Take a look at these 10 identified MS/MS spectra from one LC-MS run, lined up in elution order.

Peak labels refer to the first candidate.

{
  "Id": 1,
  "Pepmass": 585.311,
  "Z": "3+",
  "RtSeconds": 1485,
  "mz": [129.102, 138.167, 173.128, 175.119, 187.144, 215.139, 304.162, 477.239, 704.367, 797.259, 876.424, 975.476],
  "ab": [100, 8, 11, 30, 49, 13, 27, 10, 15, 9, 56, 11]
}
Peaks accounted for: 175.119 (y1); 477.239 (y5); 704.367 (y7); 876.424 (y9); 975.476 (y10)
Assignment: KSLAELHVGDQVASGSR (90%)
Molecular formula: C73H124N24O26
Explained intensity: 36%
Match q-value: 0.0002

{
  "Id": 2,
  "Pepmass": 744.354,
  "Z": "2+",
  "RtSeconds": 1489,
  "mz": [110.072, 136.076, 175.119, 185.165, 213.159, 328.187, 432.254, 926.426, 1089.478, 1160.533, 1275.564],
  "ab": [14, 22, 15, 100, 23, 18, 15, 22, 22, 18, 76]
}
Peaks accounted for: 136.076 (immonium Y); 175.119 (y1); 185.165 (a2); 213.159 (b2); 328.187 (b3); 432.254 (y3); 926.426 (y7); 1089.478 (y8); 1160.533 (y9); 1275.564 (y10)
Assignment: IVDAYSEYDEKR (99%)
Molecular formula: C65H98N16O24
Explained intensity: 96%
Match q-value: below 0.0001

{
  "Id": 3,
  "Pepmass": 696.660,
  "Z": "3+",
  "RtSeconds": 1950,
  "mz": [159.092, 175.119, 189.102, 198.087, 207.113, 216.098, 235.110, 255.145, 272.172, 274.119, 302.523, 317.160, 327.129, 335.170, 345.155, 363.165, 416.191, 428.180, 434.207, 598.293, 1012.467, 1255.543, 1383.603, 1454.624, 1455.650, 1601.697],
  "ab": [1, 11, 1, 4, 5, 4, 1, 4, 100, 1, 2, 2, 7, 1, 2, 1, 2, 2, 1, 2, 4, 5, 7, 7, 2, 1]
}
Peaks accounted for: 159.092 (immonium W); 175.119 (y1); 198.087 (b3-H2O); 207.113 (internal SF-CO); 216.098 (b3); 235.110 (internal SF); 255.145 (y2-NH3); 272.172 (y2); 327.129 (internal PND); 335.170 (a4); 345.155 (b4-H2O); 363.165 (b4); 416.191 (b5-H2O); 428.180 (internal TPND); 434.207 (b5); 598.293 (y5)
Assignment: AGSFAQQDNRWQTPNDPR (90%)
Molecular formula: C88H130N30O30
Explained intensity: 82%
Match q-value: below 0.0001

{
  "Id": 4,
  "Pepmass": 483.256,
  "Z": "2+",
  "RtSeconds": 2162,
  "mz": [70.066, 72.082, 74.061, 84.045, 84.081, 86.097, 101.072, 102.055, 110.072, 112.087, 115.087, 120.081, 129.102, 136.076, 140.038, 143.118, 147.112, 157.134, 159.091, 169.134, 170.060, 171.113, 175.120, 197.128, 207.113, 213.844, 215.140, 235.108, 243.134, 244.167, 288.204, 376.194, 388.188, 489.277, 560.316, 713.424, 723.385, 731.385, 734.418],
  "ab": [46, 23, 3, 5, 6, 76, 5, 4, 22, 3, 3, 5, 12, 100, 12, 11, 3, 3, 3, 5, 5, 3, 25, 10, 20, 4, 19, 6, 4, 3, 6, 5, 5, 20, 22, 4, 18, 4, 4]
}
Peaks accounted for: 84.045 (immonium E-H2O); 86.097 (immonium L/I); 102.055 (a1); 112.087 (immonium R-NH3); 136.076 (immonium Y); 175.120 (y1); 207.113 (internal YA-CO); 215.140 (a2); 235.108 (internal YA); 243.134 (b2); 376.194 (y3); 388.188 (b3-H2O); 489.277 (y4); 560.316 (y5); 723.385 (y6)
Assignment: ELYALNSR (99%)
Molecular formula: C42H68N12O14
Explained intensity: 62%
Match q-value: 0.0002

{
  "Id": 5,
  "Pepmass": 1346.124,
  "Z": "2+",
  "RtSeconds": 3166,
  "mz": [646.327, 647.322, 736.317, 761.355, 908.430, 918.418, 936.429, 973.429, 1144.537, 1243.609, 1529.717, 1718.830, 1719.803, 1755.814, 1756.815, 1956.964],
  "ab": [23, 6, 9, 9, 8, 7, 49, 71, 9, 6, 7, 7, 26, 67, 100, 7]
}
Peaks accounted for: 646.327 (y6); 736.317 (b6); 761.355 (y7); 908.430 (b17^2); 918.418 (b8-H2O); 936.429 (b8); 973.429 (y9); 1529.717 (y15); 1718.830 (b16); 1755.814 (y17); 1756.815 (y17 13C)
Assignment: KYDDVDSIPEGETVAVPDDASNQAR (90%)
Molecular formula: C112H175N31O46
Explained intensity: 87%
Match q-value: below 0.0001

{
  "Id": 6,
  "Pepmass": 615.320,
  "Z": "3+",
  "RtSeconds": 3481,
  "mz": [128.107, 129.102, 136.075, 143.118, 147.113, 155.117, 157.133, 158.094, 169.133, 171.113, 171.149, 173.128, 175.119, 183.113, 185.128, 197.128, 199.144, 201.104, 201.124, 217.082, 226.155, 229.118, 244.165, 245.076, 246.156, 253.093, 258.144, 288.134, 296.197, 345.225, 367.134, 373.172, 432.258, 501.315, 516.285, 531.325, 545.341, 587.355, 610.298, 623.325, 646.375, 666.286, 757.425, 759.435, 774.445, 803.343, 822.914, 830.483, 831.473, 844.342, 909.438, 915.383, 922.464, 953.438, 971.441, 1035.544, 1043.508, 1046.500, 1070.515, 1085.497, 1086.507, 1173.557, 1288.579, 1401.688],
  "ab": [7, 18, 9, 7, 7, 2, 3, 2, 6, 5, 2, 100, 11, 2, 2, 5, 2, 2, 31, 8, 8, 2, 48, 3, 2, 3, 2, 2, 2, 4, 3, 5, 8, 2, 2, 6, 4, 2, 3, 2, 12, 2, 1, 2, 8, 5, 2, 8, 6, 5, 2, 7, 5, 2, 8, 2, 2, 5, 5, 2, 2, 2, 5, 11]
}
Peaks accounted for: 158.094 (y1-NH3); 175.119 (y1); 217.082 (a2); 245.076 (b2); 345.225 (y3); 432.258 (y4); 545.341 (y5); 757.425 (y7-NH3); 774.445 (y7); 953.438 (b9-H2O); 971.441 (b9); 1070.515 (b10)
Assignment: DEGVRPDTTVQTLSGLR (90%)
Molecular formula: C76H130N24O29
Explained intensity: 14%
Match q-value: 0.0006

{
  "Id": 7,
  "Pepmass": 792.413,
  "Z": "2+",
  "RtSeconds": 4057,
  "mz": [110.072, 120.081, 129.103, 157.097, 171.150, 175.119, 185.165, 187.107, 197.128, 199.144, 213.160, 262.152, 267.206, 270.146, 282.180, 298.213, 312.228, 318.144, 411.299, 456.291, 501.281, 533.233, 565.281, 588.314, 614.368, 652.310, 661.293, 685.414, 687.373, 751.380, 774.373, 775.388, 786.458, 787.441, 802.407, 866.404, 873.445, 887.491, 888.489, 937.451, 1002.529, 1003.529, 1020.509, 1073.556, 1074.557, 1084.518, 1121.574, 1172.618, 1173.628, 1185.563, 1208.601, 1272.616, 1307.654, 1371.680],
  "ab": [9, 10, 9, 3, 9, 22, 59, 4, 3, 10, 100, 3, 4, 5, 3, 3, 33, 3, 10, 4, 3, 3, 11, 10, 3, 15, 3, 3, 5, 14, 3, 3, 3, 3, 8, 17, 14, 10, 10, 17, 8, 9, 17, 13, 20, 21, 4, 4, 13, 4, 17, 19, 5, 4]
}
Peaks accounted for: 120.081 (immonium F); 129.103 (internal GV-CO); 157.097 (internal GV); 171.150 (internal VV-CO); 175.119 (y1); 185.165 (a2); 187.107 (internal VS); 199.144 (internal VV); 213.160 (b2); 262.152 (y2); 312.228 (b3); 501.281 (y5-CH4SO); 565.281 (y5); 588.314 (y6-CH4SO); 652.310 (y6); 751.380 (y7); 802.407 (y8-CH4SO); 866.404 (y8); 873.445 (y9-CH4SO); 937.451 (y9); 1020.509 (y10-CH4SO); 1084.518 (y10); 1185.563 (y11); 1208.601 (y12-CH4SO); 1371.680 (y13)
Assignment: LVVSTFADVSGVM[+15.9949]SR (99%)
Molecular formula: C68H114N18O23S
Explained intensity: 70%
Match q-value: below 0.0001

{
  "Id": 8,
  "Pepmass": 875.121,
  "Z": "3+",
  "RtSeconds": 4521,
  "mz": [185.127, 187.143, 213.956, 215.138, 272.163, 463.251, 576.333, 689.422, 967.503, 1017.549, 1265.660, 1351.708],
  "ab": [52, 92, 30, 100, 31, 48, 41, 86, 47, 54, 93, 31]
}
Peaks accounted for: 185.127 (b2); 272.163 (b3); 463.251 (y5); 576.333 (y6); 689.422 (y7); 1017.549 (y10); 1265.660 (y12)
Assignment: AISVAKADGSTEEVTFDNVIIATGSK (90%)
Molecular formula: C113H187N29O42
Explained intensity: 57%
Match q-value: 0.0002

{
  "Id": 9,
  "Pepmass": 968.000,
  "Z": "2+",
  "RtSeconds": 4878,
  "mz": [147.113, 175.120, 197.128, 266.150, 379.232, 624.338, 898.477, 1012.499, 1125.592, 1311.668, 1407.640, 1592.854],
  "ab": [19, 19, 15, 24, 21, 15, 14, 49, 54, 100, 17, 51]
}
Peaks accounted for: 175.120 (y1); 266.150 (internal APP); 379.232 (internal PPAL); 624.338 (b7); 898.477 (y8); 1012.499 (y9); 1125.592 (y10); 1311.668 (y11); 1592.854 (y14)
Assignment: SSAPPALWINSSTATIYR (90%)
Molecular formula: C87H135N23O27
Explained intensity: 87%
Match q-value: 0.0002

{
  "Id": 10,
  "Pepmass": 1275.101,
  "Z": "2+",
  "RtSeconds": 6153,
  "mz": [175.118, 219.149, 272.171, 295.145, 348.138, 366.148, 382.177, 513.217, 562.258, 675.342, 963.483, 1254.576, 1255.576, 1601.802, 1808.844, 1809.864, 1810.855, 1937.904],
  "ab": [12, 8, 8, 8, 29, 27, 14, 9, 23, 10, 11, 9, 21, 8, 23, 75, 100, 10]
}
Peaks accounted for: 175.118 (y1); 348.138 (b3-H2O); 366.148 (b3); 382.177 (internal SFF); 513.217 (b4); 562.258 (y5); 675.342 (y6); 1254.576 (y11); 1255.576 (y11 13C); 1808.844 (y16)
Assignment: MSFFVQPTQEVYEGMVIGENSR picked at isotope +1 (85%)
Molecular formula: C112H170N28O36S2
Explained intensity: 44%

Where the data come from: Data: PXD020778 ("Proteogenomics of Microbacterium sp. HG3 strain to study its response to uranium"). The sample is from Microbacterium sp. Experimental condition: strain: HG3. Enzyme used for proteolysis: trypsin. Mass spectrometer: Q Exactive HF.